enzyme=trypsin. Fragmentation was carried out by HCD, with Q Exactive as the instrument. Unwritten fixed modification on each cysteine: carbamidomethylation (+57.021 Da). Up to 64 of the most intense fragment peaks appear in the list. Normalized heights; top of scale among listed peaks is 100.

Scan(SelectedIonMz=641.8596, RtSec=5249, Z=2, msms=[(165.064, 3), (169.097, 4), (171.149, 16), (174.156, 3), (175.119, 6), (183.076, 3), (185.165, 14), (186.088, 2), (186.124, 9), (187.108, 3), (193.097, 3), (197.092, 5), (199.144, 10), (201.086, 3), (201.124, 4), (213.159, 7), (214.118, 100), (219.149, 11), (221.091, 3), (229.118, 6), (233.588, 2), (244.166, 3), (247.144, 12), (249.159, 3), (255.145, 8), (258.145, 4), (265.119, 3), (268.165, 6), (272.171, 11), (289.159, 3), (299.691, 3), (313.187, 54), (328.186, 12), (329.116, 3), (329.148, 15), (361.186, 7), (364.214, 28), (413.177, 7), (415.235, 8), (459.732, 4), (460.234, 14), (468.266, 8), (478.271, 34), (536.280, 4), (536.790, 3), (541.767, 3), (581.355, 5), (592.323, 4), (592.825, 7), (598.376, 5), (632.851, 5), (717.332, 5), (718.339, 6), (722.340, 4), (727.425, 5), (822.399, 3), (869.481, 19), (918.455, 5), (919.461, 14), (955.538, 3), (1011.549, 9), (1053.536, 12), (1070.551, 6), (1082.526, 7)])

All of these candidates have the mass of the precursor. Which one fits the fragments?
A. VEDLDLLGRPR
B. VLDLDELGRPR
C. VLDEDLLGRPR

B, which is VLDLDELGRPR.

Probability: 99%
Fragment matches: 175.119 (y1), 185.165 (a2), 213.159 (b2), 255.145 (y2-NH3), 272.171 (y2), 299.691 (y5++), 328.186 (b3), 364.214 (y6++), 468.266 (y4-NH3), 478.271 (y8++), 581.355 (y5-NH3), 592.323 (y10++), 598.376 (y5), 632.851 (precursor-H2O++), 727.425 (y6), 955.538 (y8), 1011.549 (b9), 1053.536 (y9-NH3), 1070.551 (y9)